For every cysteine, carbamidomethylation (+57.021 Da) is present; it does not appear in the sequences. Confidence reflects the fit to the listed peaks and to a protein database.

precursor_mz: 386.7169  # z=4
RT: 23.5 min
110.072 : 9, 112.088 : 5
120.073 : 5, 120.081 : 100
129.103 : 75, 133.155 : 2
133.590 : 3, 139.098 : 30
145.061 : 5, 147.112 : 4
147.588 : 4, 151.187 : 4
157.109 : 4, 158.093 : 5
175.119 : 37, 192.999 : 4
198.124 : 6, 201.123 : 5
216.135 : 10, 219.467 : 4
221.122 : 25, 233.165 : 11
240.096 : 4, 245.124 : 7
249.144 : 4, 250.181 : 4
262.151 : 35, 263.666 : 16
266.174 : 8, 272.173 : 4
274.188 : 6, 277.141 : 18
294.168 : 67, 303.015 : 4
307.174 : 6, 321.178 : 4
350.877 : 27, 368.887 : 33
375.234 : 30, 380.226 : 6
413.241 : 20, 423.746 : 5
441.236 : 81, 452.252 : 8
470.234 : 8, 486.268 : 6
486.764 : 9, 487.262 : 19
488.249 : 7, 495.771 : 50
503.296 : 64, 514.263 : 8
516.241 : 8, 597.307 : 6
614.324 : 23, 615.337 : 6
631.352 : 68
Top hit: RHFLSGSKQQLSR - 0.99
Modifications: none; Precursor mass error: +0.4 ppm; Taxon: Homo sapiens; Measured neutral mass: 1542.838 Da; Residues whose order the peaks leave open: R1-H2
Peak annotations:
110.072 : 9 <Imm-H>, 112.088 : 5 <Imm-R-NH3>
120.073 : 5 <unassigned>, 120.081 : 100 <Imm-F>
129.103 : 75 <unassigned>, 133.155 : 2 <unassigned>
133.590 : 3 <unassigned>, 139.098 : 30 <unassigned>
145.061 : 5 <internal SG>, 147.112 : 4 <unassigned>
147.588 : 4 <b2²⁺>, 151.187 : 4 <unassigned>
157.109 : 4 <y1-H2O>, 158.093 : 5 <y1-NH3>
175.119 : 37 <y1>, 192.999 : 4 <unassigned>
198.124 : 6 <internal SK-H2O>, 201.123 : 5 <internal LS>
216.135 : 10 <internal SK>, 219.467 : 4 <unassigned>
221.122 : 25 <b3²⁺>, 233.165 : 11 <unassigned>
240.096 : 4 <unassigned>, 245.124 : 7 <y2-NH3>
249.144 : 4 <unassigned>, 250.181 : 4 <unassigned>
262.151 : 35 <y2>, 263.666 : 16 <unassigned>
266.174 : 8 <a2>, 272.173 : 4 <unassigned>
274.188 : 6 <unassigned>, 277.141 : 18 <b2-NH3>
294.168 : 67 <b2>, 303.015 : 4 <unassigned>
307.174 : 6 <y5-H2O²⁺>, 321.178 : 4 <b5²⁺>
350.877 : 27 <unassigned>, 368.887 : 33 <unassigned>
375.234 : 30 <y3>, 380.226 : 6 <y6²⁺>
413.241 : 20 <a3>, 423.746 : 5 <y7²⁺>
441.236 : 81 <b3>, 452.252 : 8 <y8²⁺>
470.234 : 8 <unassigned>, 486.268 : 6 <y4-NH3>
486.764 : 9 <y9-H2O²⁺>, 487.262 : 19 <y9-NH3²⁺>
488.249 : 7 <unassigned>, 495.771 : 50 <y9²⁺>
503.296 : 64 <y4>, 514.263 : 8 <unassigned>
516.241 : 8 <unassigned>, 597.307 : 6 <unassigned>
614.324 : 23 <y5-NH3>, 615.337 : 6 <unassigned>
631.352 : 68 <y5>

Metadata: The sample was sourced from Homo sapiens. enzyme=trypsin. Dissociation method: HCD.